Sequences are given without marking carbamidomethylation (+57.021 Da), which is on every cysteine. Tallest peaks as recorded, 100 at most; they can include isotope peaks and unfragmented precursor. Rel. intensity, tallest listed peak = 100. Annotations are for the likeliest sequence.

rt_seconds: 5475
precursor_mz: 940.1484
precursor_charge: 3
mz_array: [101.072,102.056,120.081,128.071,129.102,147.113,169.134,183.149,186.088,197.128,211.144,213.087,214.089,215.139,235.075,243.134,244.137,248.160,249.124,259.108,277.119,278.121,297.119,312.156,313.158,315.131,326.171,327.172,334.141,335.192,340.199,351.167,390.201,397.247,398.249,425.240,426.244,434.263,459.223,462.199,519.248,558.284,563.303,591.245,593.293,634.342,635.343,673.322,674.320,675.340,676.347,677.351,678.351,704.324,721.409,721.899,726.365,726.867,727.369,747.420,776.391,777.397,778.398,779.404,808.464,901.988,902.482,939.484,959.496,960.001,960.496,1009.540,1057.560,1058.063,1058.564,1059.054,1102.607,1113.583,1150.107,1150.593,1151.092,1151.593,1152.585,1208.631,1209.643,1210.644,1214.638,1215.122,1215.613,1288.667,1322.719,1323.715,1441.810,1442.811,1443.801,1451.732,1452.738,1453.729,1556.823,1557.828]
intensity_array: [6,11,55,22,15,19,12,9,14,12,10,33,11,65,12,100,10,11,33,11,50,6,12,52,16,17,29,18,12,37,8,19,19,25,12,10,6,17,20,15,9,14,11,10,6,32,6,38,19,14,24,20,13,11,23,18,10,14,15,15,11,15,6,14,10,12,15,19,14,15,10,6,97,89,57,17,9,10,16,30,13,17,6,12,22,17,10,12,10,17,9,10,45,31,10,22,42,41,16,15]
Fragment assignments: 147.113 = y1 | 248.160 = y2 | 335.192 = y3 | 434.263 = y4 | 563.303 = y5 | 634.342 = y6 | 747.420 = y7 | 1102.607 = y10 | 1441.810 = y13 | 721.409 = y13 2+ | 1556.823 = y14 | 901.988 = y16 2+ | 959.496 = y17 2+ | 1057.560 = y19 2+ | 1150.107 = y21 2+ | 1214.638 = y22 2+ | 243.134 = b2 | 390.201 = b3 | 519.248 = b4 | 704.324 = b6 | 129.102 = y1-H2O | 215.139 = a2 | 169.134 = int PV-CO | 186.088 = int GQ | 197.128 = int PV | 213.087 = int DP | 249.124 = int EF-CO | 259.108 = int EF-H2O | 277.119 = int EF | 297.119 = int EGQ-H2O | 312.156 = int PVD | 315.131 = int EGQ | 334.141 = int FEG | 340.199 = int PNK | 459.223 = int PVDF | 462.199 = int FEGQ | 673.322 = int PVDFVD | 101.072 = Imm-Q | 102.056 = Imm-E | 120.081 = Imm-F | 214.089 = int DP isotope | 244.137 = b2 isotope | 278.121 = int EF isotope | 313.158 = int PVD isotope | 635.343 = y6 isotope | 674.320 = int PVDFVD isotope | 902.482 = y16 2+ isotope | 960.001 = y17 2+ isotope | 960.496 = y17 2+ 2nd isotope | 1058.063 = y19 2+ isotope | 1058.564 = y19 2+ 2nd isotope | 1442.811 = y13 isotope | 1557.828 = y14 isotope
Peptide call: IEFEGQPVDFVDPNKQNLIAEVSTK at M+1
ID confidence: 0.90
Other possibilities: none found
Formula: C126H197N31O42
Calculated monoisotopic mass: 2816.4232 Da
Explained intensity: 64%
Backbone bonds with an ion: 16 of 24
Protein match: Carbamoyl-phosphate synthase [ammonia], mitochondrial (CPS1, P31327)
Position in protein: 183-207
Taxon: Homo sapiens
Neutral mass: 2817.423 Da (M+1 peak)
Order taken from the database: I1-E2, G5-Q6, P7-V8, F10-V11, P13-K15, Q16-L18

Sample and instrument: The sample was obtained from Homo sapiens. Sample conditions: material: liver tissue; method: LC-MS/MS, Q Exactive HF. Proteolysis: trypsin. Tandem mass spectra were obtained by HCD.